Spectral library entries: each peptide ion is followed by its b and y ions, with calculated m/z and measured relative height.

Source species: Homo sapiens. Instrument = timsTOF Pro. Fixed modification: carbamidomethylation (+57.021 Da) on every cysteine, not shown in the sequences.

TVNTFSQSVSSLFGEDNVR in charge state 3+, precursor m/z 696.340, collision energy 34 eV
252.132 694 y4++
388.230 517 y3
418.698 470 y7++
503.257 258 y4
563.282 258 b5
632.300 491 y5
689.321 500 y6
836.390 999 y7
836.402 372 y15++
865.405 347 b8
949.474 279 y8
964.473 216 b9
993.482 135 y18++
1036.506 216 y9
1123.538 203 y10

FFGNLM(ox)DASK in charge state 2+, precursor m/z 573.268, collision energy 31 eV
234.145 349 y2
295.144 313 b2
305.182 349 y3
567.244 254 y5
680.328 196 y6
794.371 126 y7
851.393 999 y8
998.461 141 y9

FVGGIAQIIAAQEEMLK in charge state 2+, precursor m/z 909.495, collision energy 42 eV
304.166 267 b3
361.187 418 b4
391.237 918 y3
474.271 575 b5
520.280 999 y4
545.308 378 b6
649.323 691 y5
673.367 465 b7
777.381 320 y6
786.451 383 b8
848.418 895 y7
899.535 285 b9
919.455 581 y8
970.572 302 b10
1032.539 441 y9
1145.623 424 y10
1273.682 308 y11
1344.719 70 y12
1514.825 285 y14
1571.846 500 y15

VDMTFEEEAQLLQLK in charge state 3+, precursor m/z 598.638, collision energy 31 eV
260.197 271 y2
346.143 999 b3
388.255 406 y3
501.340 535 y4
614.424 496 y5
674.361 619 y11++
742.482 586 y6
813.519 432 y7
981.387 419 b8
1071.604 541 y9